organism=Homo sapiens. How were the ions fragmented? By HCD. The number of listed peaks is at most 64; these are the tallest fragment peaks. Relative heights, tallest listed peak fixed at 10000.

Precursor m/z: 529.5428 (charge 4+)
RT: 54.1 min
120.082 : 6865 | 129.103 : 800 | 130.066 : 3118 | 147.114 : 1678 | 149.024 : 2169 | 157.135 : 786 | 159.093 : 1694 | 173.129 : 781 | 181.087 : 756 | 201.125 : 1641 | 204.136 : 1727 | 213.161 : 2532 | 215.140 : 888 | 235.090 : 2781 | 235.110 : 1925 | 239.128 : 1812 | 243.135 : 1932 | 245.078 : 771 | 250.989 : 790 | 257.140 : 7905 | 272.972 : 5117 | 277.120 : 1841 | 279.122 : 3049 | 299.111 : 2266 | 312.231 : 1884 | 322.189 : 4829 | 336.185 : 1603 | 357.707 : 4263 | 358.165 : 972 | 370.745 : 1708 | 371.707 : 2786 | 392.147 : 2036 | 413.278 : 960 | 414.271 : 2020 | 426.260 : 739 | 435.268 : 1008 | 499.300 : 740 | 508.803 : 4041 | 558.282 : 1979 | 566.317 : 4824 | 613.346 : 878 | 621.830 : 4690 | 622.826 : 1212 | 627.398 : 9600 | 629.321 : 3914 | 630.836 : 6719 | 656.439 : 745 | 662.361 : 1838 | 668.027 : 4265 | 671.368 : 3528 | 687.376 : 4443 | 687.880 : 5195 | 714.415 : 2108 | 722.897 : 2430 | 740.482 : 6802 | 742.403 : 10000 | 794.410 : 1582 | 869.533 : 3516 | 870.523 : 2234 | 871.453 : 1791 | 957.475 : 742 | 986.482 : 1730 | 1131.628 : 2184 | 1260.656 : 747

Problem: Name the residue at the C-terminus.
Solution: It is lysine (K).

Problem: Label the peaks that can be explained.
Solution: 147.114 (y(1)), 204.136 (y(2)), 414.271 (y(4)), 627.398 (y(6)), 740.482 (y(7)), 370.745 (y(7)^2), 869.533 (y(8)), 435.268 (y(8)^2), 508.803 (y(9)^2), 1131.628 (y(10)), 566.317 (y(10)^2), 668.027 (y(17)^3), 215.140 (b(2)), 129.103 (y(1)-18), 426.260 (y(8)-18^2), 671.368 (y(12)-18^2), 392.147 (int DFE), 120.082 (Imm-F)

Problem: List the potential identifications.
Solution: LTRHFTIDDFEIGRPLGK
Conf.: very high, 99%